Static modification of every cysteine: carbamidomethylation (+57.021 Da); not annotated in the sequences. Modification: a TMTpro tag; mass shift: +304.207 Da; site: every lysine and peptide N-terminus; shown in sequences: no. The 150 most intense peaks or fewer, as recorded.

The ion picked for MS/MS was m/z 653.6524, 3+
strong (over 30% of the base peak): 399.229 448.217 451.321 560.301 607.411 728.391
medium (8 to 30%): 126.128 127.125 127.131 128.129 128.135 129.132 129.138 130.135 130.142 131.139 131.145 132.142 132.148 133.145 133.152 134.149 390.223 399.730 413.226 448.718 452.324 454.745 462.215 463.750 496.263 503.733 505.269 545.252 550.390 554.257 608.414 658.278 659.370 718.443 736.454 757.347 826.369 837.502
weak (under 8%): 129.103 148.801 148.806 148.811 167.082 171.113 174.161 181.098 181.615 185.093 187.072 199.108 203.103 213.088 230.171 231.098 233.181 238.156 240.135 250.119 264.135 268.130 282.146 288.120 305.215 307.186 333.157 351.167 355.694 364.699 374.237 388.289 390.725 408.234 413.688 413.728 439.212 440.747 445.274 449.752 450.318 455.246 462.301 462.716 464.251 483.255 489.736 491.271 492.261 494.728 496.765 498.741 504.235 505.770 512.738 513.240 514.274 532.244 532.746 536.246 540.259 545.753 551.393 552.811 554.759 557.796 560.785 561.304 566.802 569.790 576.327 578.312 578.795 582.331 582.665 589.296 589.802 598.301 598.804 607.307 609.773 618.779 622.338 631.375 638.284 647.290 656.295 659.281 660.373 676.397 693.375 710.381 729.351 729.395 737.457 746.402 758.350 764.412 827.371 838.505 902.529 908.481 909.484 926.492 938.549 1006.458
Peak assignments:
mz,ion
451.321,y1 +K
550.390,y2 +V
607.411,y3 +G
736.454,y4 +E
837.502,y5 +T
938.549,y6 +T
658.278,b3 +S(+79.97)AD
757.347,b4 +V
718.443,y4-H2O
552.811,y8-H3PO4++
445.274,b2-H3PO4
560.301,b3-H3PO4
659.370,b4-H3PO4
826.369,b5-H3PO4
729.351,a4
171.113,int. PT-CO
181.098,int. PT-H2O
185.093,int. TT-H2O
187.072,int. AD
199.108,int. PT
203.103,int. TT
213.088,int. TE-H2O
231.098,int. TE
288.120,int. TEG
305.215,tag ion
126.128,tag reporter
127.125,tag reporter
127.131,tag reporter
128.129,tag reporter
128.135,tag reporter
129.132,tag reporter
129.138,tag reporter
130.135,tag reporter
130.142,tag reporter
131.139,tag reporter
131.145,tag reporter
132.142,tag reporter
132.148,tag reporter
133.145,tag reporter
133.152,tag reporter
134.149,tag reporter
452.324,y1 iso1
551.393,y2 iso1
561.304,b3-H3PO4 iso1
608.414,y3 iso1
659.281,b3 iso1
660.373,b4-H3PO4 iso1
737.457,y4 iso1
758.350,b4 iso1
827.371,b5-H3PO4 iso1
838.505,y5 iso1
Candidate: S(+79.97)ADVS(+79.97)PTTEGVK [secure, 99%]
Theoretical neutral mass: 1957.9296 Da | Mass error: +2.9 ppm | Share of listed intensity explained: 56% | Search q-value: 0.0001 | Observed mass: 1957.935 Da

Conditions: The sample was taken from Mus musculus. Sample details: strain: C57BL/6J; material: substantia nigra; extract: phosphopeptide enrichment (Fe-NTA); method: TMTpro multiplex, Orbitrap LC-MS/MS; mixed conditions: alpha-synuclein monomer or preformed fibril injection, normoxia (21% oxygen) or hypoxia (11% oxygen). Protease for the digest: trypsin. These are HCD spectra.